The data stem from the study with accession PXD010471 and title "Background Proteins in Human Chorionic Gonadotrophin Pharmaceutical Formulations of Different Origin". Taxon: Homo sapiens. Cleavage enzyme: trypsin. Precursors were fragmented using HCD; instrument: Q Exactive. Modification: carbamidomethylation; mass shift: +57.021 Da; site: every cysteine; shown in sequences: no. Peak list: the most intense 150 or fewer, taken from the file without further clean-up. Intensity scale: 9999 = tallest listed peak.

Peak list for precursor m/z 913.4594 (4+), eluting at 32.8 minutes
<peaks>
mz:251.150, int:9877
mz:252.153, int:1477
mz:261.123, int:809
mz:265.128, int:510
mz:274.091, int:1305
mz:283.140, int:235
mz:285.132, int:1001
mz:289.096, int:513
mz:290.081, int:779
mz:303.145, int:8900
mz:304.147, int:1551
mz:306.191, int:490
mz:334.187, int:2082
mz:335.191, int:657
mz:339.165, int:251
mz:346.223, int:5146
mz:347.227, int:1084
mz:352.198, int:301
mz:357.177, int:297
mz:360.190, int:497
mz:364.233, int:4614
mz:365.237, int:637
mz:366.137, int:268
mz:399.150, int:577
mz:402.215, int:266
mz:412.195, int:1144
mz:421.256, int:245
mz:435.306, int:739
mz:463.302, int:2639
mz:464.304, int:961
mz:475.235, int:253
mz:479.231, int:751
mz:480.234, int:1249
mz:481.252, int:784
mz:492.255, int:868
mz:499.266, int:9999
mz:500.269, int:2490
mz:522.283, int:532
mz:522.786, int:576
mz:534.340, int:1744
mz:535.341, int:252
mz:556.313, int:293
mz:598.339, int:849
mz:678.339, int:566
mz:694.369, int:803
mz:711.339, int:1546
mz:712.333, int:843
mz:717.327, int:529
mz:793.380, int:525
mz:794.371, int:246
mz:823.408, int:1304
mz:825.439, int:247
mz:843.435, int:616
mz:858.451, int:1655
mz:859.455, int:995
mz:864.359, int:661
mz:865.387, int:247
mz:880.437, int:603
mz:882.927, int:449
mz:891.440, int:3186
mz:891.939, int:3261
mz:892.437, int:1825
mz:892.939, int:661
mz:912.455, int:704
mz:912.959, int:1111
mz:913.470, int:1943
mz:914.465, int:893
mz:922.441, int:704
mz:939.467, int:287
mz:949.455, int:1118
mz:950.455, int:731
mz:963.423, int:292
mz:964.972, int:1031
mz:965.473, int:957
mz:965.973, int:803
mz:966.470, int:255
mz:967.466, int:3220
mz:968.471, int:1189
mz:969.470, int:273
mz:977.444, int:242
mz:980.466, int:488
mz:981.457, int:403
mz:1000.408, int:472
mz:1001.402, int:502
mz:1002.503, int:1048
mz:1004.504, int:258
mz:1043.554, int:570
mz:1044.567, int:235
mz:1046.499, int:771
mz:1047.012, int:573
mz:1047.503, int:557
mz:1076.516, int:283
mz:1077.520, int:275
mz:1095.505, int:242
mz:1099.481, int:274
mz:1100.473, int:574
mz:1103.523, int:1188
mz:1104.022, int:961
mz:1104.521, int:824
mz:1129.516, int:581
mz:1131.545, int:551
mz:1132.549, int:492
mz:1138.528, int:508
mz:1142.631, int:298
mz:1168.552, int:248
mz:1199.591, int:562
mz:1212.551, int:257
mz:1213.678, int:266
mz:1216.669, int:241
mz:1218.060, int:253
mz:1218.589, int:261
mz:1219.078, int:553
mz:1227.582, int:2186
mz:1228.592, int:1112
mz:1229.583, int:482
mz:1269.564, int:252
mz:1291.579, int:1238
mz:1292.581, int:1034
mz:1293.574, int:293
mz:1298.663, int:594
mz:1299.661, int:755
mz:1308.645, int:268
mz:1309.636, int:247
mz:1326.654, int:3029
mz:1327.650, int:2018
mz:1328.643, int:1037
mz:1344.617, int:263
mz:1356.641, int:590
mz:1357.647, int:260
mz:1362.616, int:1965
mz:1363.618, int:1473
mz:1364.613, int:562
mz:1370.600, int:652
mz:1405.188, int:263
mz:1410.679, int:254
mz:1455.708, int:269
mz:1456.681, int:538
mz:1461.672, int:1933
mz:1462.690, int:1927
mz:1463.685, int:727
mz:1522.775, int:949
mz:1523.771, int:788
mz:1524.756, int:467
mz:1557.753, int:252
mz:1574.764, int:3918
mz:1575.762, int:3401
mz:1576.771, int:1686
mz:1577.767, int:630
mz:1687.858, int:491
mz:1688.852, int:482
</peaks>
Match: LNSASLKQPYITQNYFPVGTVVEYECRPGYR with an M+1 precursor
Conf.: 50%
Other possibilities: LNSASLKQPYITQ(deam)NYFPVGTVVEYECRPGYR, probability 25%; LN(deam)SASLKQPYITQNYFPVGTVVEYECRPGYR, probability 5%
Peaks accounted for (first sequence): 492.255 [y4], 1100.473 [y8], 793.380 [y13^2], 891.440 [y15^2], 964.972 [y16^2], 1046.499 [y17^2], 1103.523 [y18^2], 1218.060 [y20^2], 475.235 [y4-NH3], 882.927 [y15-NH3^2], 825.439 [b8-NH3], 891.939 [y15^2 iso1], 892.437 [y15^2 iso2], 892.939 [y15^2 iso3], 965.473 [y16^2 iso1], 965.973 [y16^2 iso2], 966.470 [y16^2 iso3], 1104.022 [y18^2 iso1], 1104.521 [y18^2 iso2]